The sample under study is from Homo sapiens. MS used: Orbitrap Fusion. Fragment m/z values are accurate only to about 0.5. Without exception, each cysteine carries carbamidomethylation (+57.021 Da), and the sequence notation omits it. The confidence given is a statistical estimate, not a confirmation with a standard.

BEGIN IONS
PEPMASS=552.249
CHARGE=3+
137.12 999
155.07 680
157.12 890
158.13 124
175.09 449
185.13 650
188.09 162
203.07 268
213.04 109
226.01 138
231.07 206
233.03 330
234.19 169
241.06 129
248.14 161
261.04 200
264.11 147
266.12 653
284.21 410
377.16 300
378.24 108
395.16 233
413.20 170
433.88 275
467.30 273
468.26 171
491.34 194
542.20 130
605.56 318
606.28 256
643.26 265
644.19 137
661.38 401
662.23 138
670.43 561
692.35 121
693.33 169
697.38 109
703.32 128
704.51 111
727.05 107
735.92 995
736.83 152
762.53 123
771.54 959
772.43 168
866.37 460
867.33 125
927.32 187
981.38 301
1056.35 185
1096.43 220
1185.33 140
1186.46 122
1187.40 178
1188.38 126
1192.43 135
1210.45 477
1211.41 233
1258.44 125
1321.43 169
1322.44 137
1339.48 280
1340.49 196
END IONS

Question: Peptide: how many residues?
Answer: Peptide length = 14 residues.

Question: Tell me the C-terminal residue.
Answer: K, that is, lysine.

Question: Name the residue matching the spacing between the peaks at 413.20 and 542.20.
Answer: A gap of 129.00 fits glutamate (E), residue mass 129.04.

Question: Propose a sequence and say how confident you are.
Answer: IAMENDDGR[Label:13C(6)15N(4)]TEEEK[Label:13C(6)15N(2)]
Conf.: 99%

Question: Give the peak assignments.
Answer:
  137.12 y1-H2O
  735.92 y12²⁺
  771.54 y13²⁺
  157.12 a2
  155.07 y1
  266.12 y2-H2O
  185.13 b2
  670.43 y11²⁺
  1210.45 y10
  866.37 y7
  284.21 y2
  661.38 y11-H2O²⁺
  605.56 y10²⁺
  981.38 y8
  1339.48 y11
  433.88 y7²⁺
  643.26 y5
  395.16 b7²⁺ or y3-H2O
  1211.41 y10 13C
  1096.43 y9
  1340.49 y11 13C
  491.34 y8²⁺
  413.20 y3
  644.19 y5 13C
  1192.43 y10-H2O
  542.20 y4
  867.33 y7 13C

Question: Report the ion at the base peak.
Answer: The peak at m/z 137.12 is y1-H2O: the last residue (K), charge 1+ after loss of water.

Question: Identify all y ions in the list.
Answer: y1, y2, y3, y4, y5, y7, y8, y9, y10, y11, y12 and y13.